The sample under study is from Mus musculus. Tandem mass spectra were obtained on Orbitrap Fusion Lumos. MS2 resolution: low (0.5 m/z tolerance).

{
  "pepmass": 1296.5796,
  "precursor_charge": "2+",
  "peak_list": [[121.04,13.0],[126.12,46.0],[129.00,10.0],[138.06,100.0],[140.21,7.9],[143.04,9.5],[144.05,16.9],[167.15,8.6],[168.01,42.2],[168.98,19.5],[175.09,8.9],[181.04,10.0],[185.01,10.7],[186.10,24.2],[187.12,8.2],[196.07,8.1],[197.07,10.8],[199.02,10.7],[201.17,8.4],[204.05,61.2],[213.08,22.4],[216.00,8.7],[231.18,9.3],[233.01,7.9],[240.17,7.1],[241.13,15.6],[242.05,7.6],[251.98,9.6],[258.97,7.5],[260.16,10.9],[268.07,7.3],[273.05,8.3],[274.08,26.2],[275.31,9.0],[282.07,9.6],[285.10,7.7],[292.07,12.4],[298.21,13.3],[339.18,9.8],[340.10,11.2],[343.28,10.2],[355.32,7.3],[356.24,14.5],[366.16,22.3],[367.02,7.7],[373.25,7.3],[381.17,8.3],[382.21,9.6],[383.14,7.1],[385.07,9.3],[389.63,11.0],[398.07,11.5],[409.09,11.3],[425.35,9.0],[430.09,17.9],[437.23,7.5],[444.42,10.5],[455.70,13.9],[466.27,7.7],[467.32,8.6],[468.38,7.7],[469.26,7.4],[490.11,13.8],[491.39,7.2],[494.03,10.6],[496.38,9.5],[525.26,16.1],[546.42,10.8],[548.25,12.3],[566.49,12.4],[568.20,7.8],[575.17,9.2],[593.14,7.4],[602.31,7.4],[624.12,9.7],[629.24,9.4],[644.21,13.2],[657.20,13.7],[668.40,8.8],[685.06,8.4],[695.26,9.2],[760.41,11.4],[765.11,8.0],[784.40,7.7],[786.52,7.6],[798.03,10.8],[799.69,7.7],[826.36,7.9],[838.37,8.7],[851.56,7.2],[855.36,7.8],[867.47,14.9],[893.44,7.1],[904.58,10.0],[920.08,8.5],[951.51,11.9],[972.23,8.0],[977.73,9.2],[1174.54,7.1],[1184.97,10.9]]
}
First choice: unknown
Precursor neutral mass: 2591.145 Da